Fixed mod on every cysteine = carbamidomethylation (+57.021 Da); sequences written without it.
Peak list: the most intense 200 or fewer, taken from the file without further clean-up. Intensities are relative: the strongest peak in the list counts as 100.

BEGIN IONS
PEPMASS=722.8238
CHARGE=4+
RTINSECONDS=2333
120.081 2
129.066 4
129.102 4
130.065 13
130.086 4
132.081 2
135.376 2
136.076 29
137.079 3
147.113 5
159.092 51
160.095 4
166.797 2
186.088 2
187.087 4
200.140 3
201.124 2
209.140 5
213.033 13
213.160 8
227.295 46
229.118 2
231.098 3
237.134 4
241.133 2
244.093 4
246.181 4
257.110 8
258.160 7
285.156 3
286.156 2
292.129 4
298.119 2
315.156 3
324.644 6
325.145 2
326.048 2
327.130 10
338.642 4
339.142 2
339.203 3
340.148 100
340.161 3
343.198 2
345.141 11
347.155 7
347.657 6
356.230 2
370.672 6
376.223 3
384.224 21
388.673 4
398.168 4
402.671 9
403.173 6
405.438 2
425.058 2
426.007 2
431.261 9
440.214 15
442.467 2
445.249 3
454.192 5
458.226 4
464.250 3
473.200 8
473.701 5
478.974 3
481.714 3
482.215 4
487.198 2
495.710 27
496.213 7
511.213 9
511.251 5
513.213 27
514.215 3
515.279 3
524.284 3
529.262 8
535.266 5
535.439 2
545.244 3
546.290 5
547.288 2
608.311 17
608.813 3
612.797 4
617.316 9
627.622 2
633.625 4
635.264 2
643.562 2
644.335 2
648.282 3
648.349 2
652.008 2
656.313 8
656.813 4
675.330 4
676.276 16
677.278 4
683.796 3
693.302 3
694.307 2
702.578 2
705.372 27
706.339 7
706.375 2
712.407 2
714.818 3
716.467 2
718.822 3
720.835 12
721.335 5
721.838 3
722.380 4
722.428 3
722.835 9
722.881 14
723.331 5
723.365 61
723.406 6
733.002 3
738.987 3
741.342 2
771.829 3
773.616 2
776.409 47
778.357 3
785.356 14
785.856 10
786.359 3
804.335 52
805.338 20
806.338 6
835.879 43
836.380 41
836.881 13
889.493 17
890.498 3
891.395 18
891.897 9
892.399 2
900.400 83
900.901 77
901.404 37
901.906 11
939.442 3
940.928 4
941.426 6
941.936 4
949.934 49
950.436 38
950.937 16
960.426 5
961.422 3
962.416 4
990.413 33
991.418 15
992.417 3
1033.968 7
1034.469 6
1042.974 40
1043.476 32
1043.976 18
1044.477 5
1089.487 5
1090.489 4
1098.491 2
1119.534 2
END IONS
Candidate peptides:
  HVEM[Oxidation]YQWVETEESREYTEDGQVK: 99%
Modifications: oxidation on M4; Elemental formula: C124H182N32O46S; Precursor error: +1.9 ppm; Cleavages seen: 17 of 22; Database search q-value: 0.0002; Taxon: Homo sapiens; Neutral mass: 2887.266 Da; Stretches of unproven order: H1-V2, E3-M4, R14-E15, Y16-T17, G20-Q21
Assignments: 129.102 y1-H2O+, 130.086 y1-NH3+, 136.076 immonium Y, 137.079 immonium Y isotope, 147.113 y1+, 159.092 immonium W, 160.095 immonium W isotope, 186.088 int(GQ), 201.124 int(VE-CO), 209.140 a2+, 229.118 int(VE), 231.098 int(ET), 237.134 b2+, 246.181 y2+, 257.110 b4++, 258.160 int(WV-CO), 285.156 int(GQV), 286.156 int(WV), 292.129 int(YQ), 338.642 b5++, 339.142 b5++ isotope, 356.230 y3-H2O+, 402.671 b6++, 403.173 b6++ isotope, 431.261 y4+, 487.198 b7-NH3++, 495.710 b7++, 496.213 b7++ isotope, 513.213 b4+, 514.215 b4+ isotope, 529.262 y5-NH3+, 545.244 b8++, 546.290 y5+, 612.797 y10++, 633.625 y16+++, 648.282 a5+, 656.313 y11++, 656.813 y11++ isotope, 675.330 y6+, 676.276 b5+, 677.278 b5+ isotope, 720.835 y12++, 721.335 y12++ isotope, 721.838 y12++ 2nd isotope, 785.356 y13++, 785.856 y13++ isotope, 786.359 y13++ 2nd isotope, 804.335 b6+, 805.338 b6+ isotope, 806.338 b6+ 2nd isotope, 835.879 y14++, 836.380 y14++ isotope, 836.881 y14++ 2nd isotope, 891.395 y15-H2O++, 891.897 y15-H2O++ isotope, 892.399 y15-H2O++ 2nd isotope, 900.400 y15++, 900.901 y15++ isotope, 901.404 y15++ 2nd isotope, 901.906 y15++ 3rd isotope, 939.442 y8+, 940.928 y16-H2O++, 941.426 y16-NH3++, 949.934 y16++, 950.436 y16++ isotope, 950.937 y16++ 2nd isotope, 962.416 a7+, 990.413 b7+, 991.418 b7+ isotope, 992.417 b7+ 2nd isotope, 1033.968 y17-H2O++, 1034.469 y17-H2O++ isotope, 1042.974 y17++, 1043.476 y17++ isotope, 1043.976 y17++ 2nd isotope, 1044.477 y17++ 3rd isotope, 1089.487 b8+, 1090.489 b8+ isotope

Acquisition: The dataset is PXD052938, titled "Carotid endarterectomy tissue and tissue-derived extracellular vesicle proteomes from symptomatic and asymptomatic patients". This sample is of Homo sapiens origin. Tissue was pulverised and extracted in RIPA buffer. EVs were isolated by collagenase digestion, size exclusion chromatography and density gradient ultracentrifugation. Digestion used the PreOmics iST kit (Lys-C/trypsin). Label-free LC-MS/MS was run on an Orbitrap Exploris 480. The proteins underwent trypsin digestion. Measured on Orbitrap Exploris 480 (HCD).